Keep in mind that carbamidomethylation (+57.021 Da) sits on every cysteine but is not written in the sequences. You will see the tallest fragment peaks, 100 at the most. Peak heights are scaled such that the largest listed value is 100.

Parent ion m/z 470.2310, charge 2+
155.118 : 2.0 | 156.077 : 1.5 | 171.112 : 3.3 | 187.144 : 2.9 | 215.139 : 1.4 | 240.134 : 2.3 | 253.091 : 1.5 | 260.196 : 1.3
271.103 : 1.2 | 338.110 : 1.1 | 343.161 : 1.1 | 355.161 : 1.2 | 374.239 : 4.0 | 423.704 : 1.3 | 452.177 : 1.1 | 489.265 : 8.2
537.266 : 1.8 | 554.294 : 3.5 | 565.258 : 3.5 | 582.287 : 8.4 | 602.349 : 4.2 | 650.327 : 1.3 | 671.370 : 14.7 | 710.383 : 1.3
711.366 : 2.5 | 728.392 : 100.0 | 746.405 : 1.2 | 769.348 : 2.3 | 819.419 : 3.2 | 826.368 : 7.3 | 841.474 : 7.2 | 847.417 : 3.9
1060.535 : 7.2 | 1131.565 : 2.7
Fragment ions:
260.196	y2
374.239	y3
489.265	y4
602.349	y5
769.348	y6
826.368	y7
171.112	b2
338.110	b3
671.370	y6-H3PO4
728.392	y7-H3PO4
240.134	b3-H3PO4
582.287	b6-H3PO4
343.161	int. IDN
Possible sequences:
1. IGS(ph)IDNIK | 99%
Precursor mass error: +0.0 ppm | Bonds covered: 6 of 7 | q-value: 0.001 | Protein match: Microtubule-associated protein (LOC113108378, A0A6P6Q501) | Precursor neutral mass: 938.447 Da

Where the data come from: Derived from Carassius carassius. Conditions of this sample: material: brain; extract: phosphopeptides (TiO2 enrichment). The proteins underwent trypsin digestion. Data acquired on Q Exactive.